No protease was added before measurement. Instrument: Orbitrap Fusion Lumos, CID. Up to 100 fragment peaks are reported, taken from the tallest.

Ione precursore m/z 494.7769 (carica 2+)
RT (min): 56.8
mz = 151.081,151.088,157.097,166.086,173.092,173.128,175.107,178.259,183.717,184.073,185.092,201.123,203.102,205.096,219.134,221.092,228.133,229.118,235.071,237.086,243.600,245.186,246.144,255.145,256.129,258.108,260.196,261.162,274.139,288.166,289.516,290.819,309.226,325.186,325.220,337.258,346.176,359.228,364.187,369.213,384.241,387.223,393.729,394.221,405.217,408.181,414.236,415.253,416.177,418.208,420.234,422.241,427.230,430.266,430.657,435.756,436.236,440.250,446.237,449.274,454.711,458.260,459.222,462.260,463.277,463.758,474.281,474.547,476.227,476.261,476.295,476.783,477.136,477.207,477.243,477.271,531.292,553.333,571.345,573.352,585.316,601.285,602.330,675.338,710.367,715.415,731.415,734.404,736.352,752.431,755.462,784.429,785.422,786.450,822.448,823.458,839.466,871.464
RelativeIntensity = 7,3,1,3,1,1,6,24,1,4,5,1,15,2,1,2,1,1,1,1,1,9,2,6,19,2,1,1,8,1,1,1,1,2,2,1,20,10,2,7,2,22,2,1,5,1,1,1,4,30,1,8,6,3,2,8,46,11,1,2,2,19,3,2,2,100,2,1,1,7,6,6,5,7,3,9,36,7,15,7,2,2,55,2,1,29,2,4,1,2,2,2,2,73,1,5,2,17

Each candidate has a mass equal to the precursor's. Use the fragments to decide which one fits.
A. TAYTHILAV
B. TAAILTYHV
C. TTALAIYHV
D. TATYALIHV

(C)

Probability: 99%
Matched peaks: y2 (255.145), y3 (418.208), y4 (531.292), y5 (602.330), y6 (715.415), y7 (786.450), y7 2+ (393.729), b2 (203.102), b3 (274.139), b4 (387.223), b5 (458.260), b6 (571.345), b7 (734.404), b8 (871.464), b8 2+ (436.236), b2-H2O (185.092), b3-H2O (256.129), b4-H2O (369.213), b5-H2O (440.250), b6-H2O (553.333), b8-H2O 2+ (427.230), a2 (175.107), a3 (246.144), a4 (359.228), a5 (430.266), int TA (173.092)